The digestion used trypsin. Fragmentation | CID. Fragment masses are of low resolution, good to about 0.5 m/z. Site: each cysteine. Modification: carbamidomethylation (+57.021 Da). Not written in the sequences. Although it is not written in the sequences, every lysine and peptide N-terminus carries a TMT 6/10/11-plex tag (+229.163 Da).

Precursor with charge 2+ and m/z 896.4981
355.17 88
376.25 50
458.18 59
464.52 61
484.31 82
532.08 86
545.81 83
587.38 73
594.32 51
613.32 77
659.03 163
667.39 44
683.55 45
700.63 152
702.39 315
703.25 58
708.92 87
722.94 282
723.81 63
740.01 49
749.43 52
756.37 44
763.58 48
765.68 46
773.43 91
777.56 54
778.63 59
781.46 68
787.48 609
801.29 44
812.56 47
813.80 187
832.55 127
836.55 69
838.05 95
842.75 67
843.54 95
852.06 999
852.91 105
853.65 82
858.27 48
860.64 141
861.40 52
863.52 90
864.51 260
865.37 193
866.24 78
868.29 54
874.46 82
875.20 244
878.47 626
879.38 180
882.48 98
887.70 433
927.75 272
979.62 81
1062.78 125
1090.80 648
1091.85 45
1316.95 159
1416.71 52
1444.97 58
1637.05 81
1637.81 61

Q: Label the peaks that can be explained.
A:
702.39,y_6
979.62,y_8
700.63,b_2
813.80,b_3
927.75,b_4
1090.80,b_5
1316.95,b_7
659.03,b_7++
1444.97,b_8
722.94,b_8++
787.48,b_9++
852.06,b_10++
683.55,b_2-NH3
1062.78,a_5
887.70,precursor-H2O++
703.25,y_6 M+1
1091.85,b_5 M+1

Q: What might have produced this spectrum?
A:
* KILNYPEQEEA [99%]